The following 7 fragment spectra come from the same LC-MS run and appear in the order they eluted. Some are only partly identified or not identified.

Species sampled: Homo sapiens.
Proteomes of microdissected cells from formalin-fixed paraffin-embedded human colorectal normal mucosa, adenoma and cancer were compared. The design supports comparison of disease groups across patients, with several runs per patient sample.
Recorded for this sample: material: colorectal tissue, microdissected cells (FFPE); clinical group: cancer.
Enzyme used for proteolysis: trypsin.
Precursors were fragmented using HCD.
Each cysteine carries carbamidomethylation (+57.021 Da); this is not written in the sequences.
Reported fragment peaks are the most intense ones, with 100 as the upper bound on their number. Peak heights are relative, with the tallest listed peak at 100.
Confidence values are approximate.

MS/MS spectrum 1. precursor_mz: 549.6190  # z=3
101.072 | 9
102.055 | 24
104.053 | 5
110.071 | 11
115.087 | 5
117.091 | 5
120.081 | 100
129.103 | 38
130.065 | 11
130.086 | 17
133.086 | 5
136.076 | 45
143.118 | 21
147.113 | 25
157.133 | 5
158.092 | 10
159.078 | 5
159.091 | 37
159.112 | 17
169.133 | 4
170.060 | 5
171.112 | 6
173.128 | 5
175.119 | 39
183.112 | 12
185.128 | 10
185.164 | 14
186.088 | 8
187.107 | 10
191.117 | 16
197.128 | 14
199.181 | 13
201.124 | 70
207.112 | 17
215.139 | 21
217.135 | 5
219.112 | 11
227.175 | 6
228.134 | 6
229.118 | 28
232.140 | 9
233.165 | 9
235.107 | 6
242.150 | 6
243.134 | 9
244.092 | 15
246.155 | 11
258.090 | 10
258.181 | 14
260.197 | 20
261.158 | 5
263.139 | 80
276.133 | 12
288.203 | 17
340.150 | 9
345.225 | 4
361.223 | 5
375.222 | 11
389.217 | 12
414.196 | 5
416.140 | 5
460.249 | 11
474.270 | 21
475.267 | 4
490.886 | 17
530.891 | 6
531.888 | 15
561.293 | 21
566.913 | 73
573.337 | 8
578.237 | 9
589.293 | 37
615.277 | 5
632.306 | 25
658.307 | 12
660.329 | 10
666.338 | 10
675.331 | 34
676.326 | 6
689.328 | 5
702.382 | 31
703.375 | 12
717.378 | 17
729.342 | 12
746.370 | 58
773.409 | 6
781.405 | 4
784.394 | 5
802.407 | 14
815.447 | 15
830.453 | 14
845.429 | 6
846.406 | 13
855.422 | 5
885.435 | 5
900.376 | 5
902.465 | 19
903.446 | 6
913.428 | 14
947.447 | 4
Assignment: FAGLQDLGVANGEDLK
Match probability: 0.99
Molecular formula: C72H115N19O25; Observed mass: 1645.835 Da; Residues the ladder does not order: F1-A2, Q5-D6, G12-E13
Peak assignments: 101.07 [Q immonium]; 102.06 [E immonium]; 120.08 [F immonium]; 129.10 [y1-H2O]; 130.09 [y1-NH3]; 147.11 [y1]; 191.12 [a2]; 219.11 [b2]; 228.13 [int GVA]; 242.15 [int AGL]; 260.20 [y2]; 276.13 [b3]; 361.22 [a4]; 375.22 [y3]; 389.22 [b4]; 414.20 [int GLQD]; 416.14 [int NGED]; 561.29 [y5]; 615.28 [b6-NH3]; 632.31 [b6]; 658.31 [y6-NH3]; 675.33 [y6]; 729.34 [y7-NH3]; 746.37 [y7]; 784.39 [b8-H2O]; 802.41 [b8]; 845.43 [y8]; 885.44 [y9-NH3]; 902.47 [y9]

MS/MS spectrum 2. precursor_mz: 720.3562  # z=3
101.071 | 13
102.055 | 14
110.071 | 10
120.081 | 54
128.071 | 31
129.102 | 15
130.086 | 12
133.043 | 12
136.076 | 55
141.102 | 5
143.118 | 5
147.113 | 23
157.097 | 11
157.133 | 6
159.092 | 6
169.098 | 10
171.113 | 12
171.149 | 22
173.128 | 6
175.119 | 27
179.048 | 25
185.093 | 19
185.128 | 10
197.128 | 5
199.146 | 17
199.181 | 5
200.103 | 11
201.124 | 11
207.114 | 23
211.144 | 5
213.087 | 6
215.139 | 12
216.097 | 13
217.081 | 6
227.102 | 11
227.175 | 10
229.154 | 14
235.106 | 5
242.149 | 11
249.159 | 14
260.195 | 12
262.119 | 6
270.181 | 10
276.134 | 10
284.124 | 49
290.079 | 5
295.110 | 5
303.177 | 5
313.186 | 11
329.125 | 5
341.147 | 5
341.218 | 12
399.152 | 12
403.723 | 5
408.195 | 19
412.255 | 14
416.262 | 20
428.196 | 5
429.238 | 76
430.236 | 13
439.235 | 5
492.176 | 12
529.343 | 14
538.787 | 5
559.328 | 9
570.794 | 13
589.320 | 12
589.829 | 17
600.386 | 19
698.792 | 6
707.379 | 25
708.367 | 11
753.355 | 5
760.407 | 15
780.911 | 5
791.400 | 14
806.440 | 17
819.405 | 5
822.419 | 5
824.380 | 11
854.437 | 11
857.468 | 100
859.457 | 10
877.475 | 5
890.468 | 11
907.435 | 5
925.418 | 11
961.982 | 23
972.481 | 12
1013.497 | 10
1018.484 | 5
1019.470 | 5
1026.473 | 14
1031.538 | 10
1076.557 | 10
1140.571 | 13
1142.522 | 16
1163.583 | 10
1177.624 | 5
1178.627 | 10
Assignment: VVAAAFQ[Deamidated]SEDPADPCALLQR
Match probability: 0.50
Next best: VVAAAFQSEDPADPCALLQR as its M+1 isotope, 0.50
Either deamidation, or the instrument picked a heavier isotope.
Observed mass: 2158.047 Da
Peak assignments under the best match: 101.07 [Q immonium]; 102.06 [E immonium]; 120.08 [F immonium]; 133.04 [C(cam) immonium]; 171.15 [a2]; 175.12 [y1]; 199.15 [b2]; 242.15 [int VAA]; 270.18 [b3]; 284.12 [int DPA]; 303.18 [y2]; 313.19 [int VAAA]; 329.13 [int PCA]; 341.22 [b4]; 399.15 [int DPAD]; 412.26 [b5]; 416.26 [y3]; 429.24 [y7²⁺]; 529.34 [y4]; 559.33 [b6]; 570.79 [y10²⁺]; 600.39 [y5]; 760.41 [y6]; 857.47 [y7]; 972.48 [y8]; 1019.47 [b10]; 1140.57 [y10]

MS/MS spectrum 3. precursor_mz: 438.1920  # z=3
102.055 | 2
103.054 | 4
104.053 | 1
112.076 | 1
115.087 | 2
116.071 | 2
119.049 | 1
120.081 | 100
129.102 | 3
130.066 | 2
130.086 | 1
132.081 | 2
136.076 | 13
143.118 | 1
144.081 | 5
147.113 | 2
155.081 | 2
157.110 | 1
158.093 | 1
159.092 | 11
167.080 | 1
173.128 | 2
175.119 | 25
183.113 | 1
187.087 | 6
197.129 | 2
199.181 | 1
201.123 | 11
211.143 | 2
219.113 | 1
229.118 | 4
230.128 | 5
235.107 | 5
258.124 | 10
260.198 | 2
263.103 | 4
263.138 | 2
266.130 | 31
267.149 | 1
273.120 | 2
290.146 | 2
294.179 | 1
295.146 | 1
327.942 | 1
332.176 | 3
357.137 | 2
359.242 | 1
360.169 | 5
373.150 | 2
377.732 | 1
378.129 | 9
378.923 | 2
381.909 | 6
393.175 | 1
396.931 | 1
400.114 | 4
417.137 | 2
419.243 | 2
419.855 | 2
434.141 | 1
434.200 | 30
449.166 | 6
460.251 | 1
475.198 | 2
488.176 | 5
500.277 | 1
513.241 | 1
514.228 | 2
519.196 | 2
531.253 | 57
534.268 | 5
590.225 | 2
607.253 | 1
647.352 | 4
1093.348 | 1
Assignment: AWDDFFPGSDR
Match probability: 0.99
Molecular formula: C60H77N15O19; Observed mass: 1311.554 Da; Residues the ladder does not order: A1-W2, G8-S9
Peak assignments: 120.08 [F immonium]; 155.08 [int PG]; 157.11 [y1-H2O]; 158.09 [y1-NH3]; 159.09 [W immonium]; 175.12 [y1]; 230.13 [a2]; 235.11 [int DF-CO]; 258.12 [b2]; 263.10 [int DF]; 266.13 [y5²⁺]; 267.15 [int FF-CO]; 273.12 [y2-NH3]; 290.15 [y2]; 295.15 [int FF]; 373.15 [b3]; 378.13 [int DDF]; 417.14 [int WDD]; 434.20 [y4]; 488.18 [b4]; 513.24 [y5-H2O]; 514.23 [y5-NH3]; 531.25 [y5]

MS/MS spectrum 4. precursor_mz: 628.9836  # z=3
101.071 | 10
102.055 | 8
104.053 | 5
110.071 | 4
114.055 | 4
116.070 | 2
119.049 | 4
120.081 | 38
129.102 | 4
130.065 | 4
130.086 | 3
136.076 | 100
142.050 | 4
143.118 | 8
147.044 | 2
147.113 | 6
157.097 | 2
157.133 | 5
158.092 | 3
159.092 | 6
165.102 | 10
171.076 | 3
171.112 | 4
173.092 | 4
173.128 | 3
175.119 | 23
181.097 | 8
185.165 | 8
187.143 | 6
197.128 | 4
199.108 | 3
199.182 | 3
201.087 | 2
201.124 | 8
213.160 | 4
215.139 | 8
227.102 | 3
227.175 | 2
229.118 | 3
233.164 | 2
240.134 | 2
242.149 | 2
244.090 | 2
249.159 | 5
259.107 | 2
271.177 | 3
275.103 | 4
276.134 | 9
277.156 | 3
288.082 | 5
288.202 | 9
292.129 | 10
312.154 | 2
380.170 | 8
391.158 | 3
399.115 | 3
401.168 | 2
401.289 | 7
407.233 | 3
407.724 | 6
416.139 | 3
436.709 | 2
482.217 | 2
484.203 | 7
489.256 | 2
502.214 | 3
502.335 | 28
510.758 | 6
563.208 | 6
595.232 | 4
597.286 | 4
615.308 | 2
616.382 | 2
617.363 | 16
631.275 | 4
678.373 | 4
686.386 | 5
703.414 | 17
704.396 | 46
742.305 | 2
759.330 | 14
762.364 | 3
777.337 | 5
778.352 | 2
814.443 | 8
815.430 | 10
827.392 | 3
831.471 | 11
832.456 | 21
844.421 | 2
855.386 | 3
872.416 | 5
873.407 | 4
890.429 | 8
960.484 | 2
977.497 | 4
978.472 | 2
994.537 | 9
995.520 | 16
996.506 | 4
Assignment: FQDGDLTLYQSN[Deamidated]TILR
Match probability: 0.98
Molecular formula: C83H129N21O29; Observed mass: 1883.929 Da; Residues the ladder does not order: F1-Q2, G4-D5, L6-T7
Peak assignments: 101.07 [Q immonium]; 120.08 [F immonium]; 136.08 [Y immonium]; 158.09 [y1-NH3]; 175.12 [y1]; 187.14 [int LT-CO]; 197.13 [int LT-H2O]; 199.18 [int IL-CO]; 201.12 [int DL-CO]; 215.14 [int LT]; 227.18 [int IL]; 229.12 [int DL]; 249.16 [int LY-CO]; 259.11 [b2-NH3]; 271.18 [y2-NH3]; 276.13 [b2]; 277.16 [int LY]; 288.08 [int DGD]; 288.20 [y2]; 292.13 [int YQ]; 391.16 [b3]; 401.17 [int DGDL]; 401.29 [y3]; 407.72 [y7-H2O²⁺]; 416.14 [int QDGD]; 489.26 [y8-H2O²⁺]; 502.34 [y4]; 563.21 [b5]; 617.36 [y5]; 686.39 [y6-H2O]; 704.40 [y6]; 759.33 [b7-H2O]; 777.34 [b7]; 814.44 [y7-H2O]; 815.43 [y7-NH3]; 832.46 [y7]; 872.42 [b8-H2O]; 873.41 [b8-NH3]; 890.43 [b8]; 977.50 [y8-H2O]; 978.47 [y8-NH3]; 995.52 [y8]

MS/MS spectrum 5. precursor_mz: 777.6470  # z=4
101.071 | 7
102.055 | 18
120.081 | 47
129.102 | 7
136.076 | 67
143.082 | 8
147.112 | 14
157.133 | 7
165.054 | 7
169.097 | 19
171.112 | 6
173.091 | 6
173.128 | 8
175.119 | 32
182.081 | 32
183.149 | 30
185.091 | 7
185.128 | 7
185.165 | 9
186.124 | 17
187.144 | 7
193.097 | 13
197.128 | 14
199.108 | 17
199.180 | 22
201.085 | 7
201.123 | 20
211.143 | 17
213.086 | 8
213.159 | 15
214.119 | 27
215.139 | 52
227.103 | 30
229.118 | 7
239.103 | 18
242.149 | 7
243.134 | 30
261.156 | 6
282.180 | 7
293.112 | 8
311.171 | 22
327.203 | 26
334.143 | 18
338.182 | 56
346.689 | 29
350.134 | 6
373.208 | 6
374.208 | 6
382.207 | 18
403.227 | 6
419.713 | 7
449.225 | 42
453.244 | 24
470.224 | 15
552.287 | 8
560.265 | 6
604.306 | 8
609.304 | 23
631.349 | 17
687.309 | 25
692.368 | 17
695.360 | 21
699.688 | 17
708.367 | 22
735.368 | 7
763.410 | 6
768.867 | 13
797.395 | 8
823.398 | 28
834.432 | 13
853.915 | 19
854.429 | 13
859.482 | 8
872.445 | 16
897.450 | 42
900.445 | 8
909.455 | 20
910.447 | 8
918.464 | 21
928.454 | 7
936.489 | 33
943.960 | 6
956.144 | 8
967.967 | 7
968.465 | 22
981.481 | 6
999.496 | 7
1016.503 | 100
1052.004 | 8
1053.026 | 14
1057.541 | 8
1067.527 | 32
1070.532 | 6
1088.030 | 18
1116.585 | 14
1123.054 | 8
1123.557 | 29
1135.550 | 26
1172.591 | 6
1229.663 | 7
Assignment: ELPALGNPAAAAPPGPHPSPAAPEPLAYDYR
Match probability: 0.90
Molecular formula: C142H211N37O42; Observed mass: 3106.559 Da; Residues the ladder does not order: E1-L2, P3-N7, P8-A9, P14-A22, P23-E24, P25-L26, A27-D29
Peak assignments: 102.06 [a1]; 136.08 [Y immonium]; 175.12 [y1]; 214.12 [int AAA]; 215.14 [a2]; 242.15 [int ALG]; 243.13 [b2]; 282.18 [int LPA]; 311.17 [int PAAA]; 338.18 [y2]; 350.13 [int AYD]; 382.21 [int LGNP]; 449.23 [y7²⁺]; 453.24 [int PALGN]; 687.31 [y5]; 695.36 [b7]; 897.45 [y7]; 910.45 [y17-H2O²⁺]; 967.97 [y18²⁺]; 1016.50 [y19²⁺]; 1052.00 [y20²⁺]; 1123.05 [y22²⁺]; 1123.56 [y9]

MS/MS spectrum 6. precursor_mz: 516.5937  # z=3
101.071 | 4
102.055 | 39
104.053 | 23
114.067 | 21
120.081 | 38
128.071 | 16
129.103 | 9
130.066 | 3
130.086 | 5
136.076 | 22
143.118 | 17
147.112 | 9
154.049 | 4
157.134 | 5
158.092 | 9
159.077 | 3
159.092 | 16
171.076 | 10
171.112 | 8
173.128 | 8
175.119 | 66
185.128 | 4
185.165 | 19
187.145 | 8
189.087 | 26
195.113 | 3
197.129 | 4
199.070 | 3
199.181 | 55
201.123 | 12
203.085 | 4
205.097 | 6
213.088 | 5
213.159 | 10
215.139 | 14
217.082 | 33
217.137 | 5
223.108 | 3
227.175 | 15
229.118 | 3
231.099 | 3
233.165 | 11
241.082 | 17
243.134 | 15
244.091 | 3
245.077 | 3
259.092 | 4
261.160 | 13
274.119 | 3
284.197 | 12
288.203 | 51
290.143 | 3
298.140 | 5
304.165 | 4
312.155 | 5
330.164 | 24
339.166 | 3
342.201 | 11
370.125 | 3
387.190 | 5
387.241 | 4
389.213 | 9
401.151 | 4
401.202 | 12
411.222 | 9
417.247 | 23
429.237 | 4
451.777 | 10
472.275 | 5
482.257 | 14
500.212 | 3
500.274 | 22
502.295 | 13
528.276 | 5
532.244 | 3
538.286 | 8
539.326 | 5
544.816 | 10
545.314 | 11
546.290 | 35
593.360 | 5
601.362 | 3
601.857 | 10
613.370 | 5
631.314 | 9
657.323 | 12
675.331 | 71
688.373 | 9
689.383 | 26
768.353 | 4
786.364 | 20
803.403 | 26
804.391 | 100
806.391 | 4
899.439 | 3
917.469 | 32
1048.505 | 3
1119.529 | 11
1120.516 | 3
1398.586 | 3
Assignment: SELVAMLEEEELR
Match probability: 0.99
Molecular formula: C65H110N16O25S; Observed mass: 1546.759 Da; Residues the ladder does not order: S1-E2, L7-E8
Peak assignments: 102.06 [E immonium]; 104.05 [M immonium]; 158.09 [y1-NH3]; 175.12 [y1]; 189.09 [a2]; 199.07 [b2-H2O]; 217.08 [b2]; 284.20 [int LVA]; 288.20 [y2]; 312.16 [b3-H2O]; 330.16 [b3]; 342.20 [int ELV]; 411.22 [b4-H2O]; 417.25 [y3]; 429.24 [b4]; 472.28 [a5]; 482.26 [b5-H2O]; 500.27 [b5]; 528.28 [y4-H2O]; 546.29 [y4]; 631.31 [b6]; 657.32 [y5-H2O]; 675.33 [y5]; 786.36 [y6-H2O]; 899.44 [y7-H2O]; 917.47 [y7]; 1048.51 [y8]; 1119.53 [y9]

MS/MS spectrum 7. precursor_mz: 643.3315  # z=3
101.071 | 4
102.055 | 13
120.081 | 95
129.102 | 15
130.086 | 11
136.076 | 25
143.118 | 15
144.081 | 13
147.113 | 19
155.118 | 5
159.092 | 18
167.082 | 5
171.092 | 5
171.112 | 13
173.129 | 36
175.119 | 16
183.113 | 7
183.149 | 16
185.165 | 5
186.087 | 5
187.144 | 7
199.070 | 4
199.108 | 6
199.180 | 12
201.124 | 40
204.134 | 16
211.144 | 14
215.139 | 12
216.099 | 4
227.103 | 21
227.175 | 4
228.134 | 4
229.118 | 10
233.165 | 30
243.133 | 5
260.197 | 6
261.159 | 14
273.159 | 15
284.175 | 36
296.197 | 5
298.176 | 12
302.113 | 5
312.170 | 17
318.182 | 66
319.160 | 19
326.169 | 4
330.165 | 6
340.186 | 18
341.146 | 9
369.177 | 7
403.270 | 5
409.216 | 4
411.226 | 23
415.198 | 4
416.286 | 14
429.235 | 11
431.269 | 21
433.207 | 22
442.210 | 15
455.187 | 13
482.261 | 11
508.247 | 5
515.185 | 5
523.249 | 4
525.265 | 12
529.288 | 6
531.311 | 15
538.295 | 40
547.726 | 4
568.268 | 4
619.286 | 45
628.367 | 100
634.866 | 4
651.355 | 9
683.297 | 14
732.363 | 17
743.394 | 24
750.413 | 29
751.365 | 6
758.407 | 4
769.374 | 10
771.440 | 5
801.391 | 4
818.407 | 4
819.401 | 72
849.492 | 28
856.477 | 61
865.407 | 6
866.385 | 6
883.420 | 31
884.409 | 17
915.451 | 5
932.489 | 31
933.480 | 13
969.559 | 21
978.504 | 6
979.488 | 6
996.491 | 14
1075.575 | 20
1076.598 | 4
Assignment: VTIDPENNLISIWNN[Deamidated]GK
Match probability: 0.75
Next best: VTIDPENNLISIWN[Deamidated]NGK, 0.25
These differ only in where the modification sits.
Observed mass: 1926.973 Da
Peak assignments under the best match: 102.06 [E immonium]; 129.10 [y1-H2O]; 130.09 [y1-NH3]; 147.11 [y1]; 159.09 [W immonium]; 173.13 [a2]; 183.11 [b2-H2O]; 201.12 [b2]; 204.13 [y2]; 296.20 [b3-H2O]; 319.16 [y3]; 326.17 [int IDP]; 330.17 [int TID]; 341.15 [int PEN]; 411.23 [b4-H2O]; 429.24 [b4]; 433.21 [y4]; 455.19 [int PENN]; 619.29 [y5]; 732.36 [y6]; 751.37 [b7-H2O]; 769.37 [b7]; 801.39 [y7-H2O]; 819.40 [y7]; 865.41 [b8-H2O]; 866.39 [b8-NH3]; 883.42 [b8]; 915.45 [y8-NH3]; 932.49 [y8]; 978.50 [b9-H2O]; 979.49 [b9-NH3]; 996.49 [b9]